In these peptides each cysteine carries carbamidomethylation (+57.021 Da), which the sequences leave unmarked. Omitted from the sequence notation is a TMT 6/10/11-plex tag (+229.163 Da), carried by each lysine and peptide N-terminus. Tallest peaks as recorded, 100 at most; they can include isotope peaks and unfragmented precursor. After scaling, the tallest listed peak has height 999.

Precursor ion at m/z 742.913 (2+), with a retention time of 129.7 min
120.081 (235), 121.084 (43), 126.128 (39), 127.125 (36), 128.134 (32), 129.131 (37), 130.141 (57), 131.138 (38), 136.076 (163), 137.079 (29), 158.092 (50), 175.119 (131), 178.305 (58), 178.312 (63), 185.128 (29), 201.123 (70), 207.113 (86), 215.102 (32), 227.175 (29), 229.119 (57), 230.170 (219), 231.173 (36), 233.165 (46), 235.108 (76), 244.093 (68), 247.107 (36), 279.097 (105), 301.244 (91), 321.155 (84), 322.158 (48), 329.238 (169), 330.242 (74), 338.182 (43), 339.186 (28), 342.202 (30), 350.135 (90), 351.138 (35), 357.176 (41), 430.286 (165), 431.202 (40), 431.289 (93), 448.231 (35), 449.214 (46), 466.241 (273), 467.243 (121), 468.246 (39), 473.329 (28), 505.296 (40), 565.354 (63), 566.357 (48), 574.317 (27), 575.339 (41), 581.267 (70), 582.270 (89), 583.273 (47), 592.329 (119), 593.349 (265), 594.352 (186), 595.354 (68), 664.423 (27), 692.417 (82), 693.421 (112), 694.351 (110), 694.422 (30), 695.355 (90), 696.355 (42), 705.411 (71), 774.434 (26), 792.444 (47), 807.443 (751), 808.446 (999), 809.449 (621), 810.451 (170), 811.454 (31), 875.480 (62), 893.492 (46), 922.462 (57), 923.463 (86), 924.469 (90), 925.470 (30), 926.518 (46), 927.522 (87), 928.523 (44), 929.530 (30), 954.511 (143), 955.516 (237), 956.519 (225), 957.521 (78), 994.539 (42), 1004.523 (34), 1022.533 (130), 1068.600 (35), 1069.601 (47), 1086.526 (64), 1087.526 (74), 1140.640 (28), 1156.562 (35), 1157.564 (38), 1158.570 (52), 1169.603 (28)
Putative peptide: FQSISTEFLAL
Certainty: 85%
Alternative assignments: none
Modifications: only the fixed ones | Matched intensity: 15% | Bond coverage: 7 of 10 | Protein: Cytoplasmic dynein 1 heavy chain 1 (Dync1h1, Q9JHU4) | Specificity: one end was not made by the enzyme
Fragment matches: 120.081 = Imm-F, 230.170 = intact tag, 1022.533 = b7, 592.329 = b3, 705.411 = b4, 875.480 = b6-H2O, 130.141 = reporter ion, 792.444 = b5, 893.492 = b6, 121.084 = Imm-F isotope, 994.539 = a7, 505.296 = b2, 126.128 = reporter ion, 131.138 = reporter ion, 129.131 = reporter ion, 127.125 = reporter ion, 231.173 = intact tag isotope, 1004.523 = b7-H2O, 128.134 = reporter ion, 185.128 = y2-H2O, 1169.603 = b8, 574.317 = b3-H2O, 774.434 = b5-H2O

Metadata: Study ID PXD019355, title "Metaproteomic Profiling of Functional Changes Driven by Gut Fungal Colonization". The sample originates from Mus musculus. Jejunal tissue lysed by bead-beating, trypsin digested, TMT 6-plex labelled, C18 nanoLC 120 min gradient, Orbitrap Fusion Lumos with MS2 and MS3 (SPS) acquisition. Recorded for this sample: material: jejunal tissue. Peptides were generated by digestion with trypsin. Fragmentation: HCD; instrument: Orbitrap Fusion Lumos.